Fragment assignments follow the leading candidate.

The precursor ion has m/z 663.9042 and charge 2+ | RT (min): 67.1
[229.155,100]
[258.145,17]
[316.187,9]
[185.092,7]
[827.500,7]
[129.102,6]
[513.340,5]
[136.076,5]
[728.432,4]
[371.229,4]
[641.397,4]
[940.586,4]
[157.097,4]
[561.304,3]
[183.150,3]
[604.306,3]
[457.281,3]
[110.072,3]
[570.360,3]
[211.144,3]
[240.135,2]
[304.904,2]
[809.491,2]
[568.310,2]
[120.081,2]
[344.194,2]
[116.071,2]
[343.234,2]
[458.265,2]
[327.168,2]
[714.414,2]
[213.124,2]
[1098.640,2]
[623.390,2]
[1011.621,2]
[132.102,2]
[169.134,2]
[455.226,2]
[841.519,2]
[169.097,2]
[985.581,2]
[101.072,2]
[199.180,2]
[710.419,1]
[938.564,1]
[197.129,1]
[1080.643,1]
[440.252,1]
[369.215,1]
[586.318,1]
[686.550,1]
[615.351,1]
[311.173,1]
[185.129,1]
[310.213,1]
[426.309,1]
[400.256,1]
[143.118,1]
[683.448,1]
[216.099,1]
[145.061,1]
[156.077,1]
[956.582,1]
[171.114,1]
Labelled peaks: 132.102 = y1 +L, 229.155 = y2 +P, 316.187 = y3 +S, 956.582 = y9, 145.061 = b2 +SG, 258.145 = b3 +L, 371.229 = b4 +L, 458.265 = b5 +S, 586.318 = b6 +Q, 714.414 = b7 +K, 827.500 = b8 +L, 940.586 = b9 +I, 1011.621 = b10 +A, 211.144 = y2-18, 369.215 = y4-18, 938.564 = y9-18, 240.135 = b3-18, 440.252 = b5-18, 568.310 = b6-18, 809.491 = b8-18, 1080.643 = b11-18, 343.234 = a4, 143.118 = int. GL-28, 157.097 = int. SP-28, 171.114 = int. GL, 185.092 = int. SP, 185.129 = int. IA, 216.099 = int. SQ, 344.194 = int. SQK, 426.309 = int. KLIA, 457.281 = int. LSQK, 101.072 = immonium Q
Leading candidate: SGLLSQKLIASPL
ID confidence: 50%
Next best: SGLISQKLIASPL (prob. 50%)
Mass alone cannot separate the I and L versions.

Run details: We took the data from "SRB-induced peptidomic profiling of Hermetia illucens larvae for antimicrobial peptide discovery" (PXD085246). Species of origin: Hermetia illucens. The study looks for antimicrobial peptides that black soldier fly larvae make when challenged with the sulfate-reducing bacterium Desulfovibrio vulgaris. Fifth-instar larvae injected with D. vulgaris were compared with untreated control larvae by peptidomics, and upregulated peptides were screened as antimicrobial candidates. Recorded for this sample: material: whole larvae; time: fifth-instar larvae, 24 h after challenge; treatment: untreated control; extract: 8 M urea lysate, ultrafiltration filtrate (peptides). No protease step here; the peptides were measured undigested. Mass spectrometer Q Exactive HF-X, fragmentation HCD.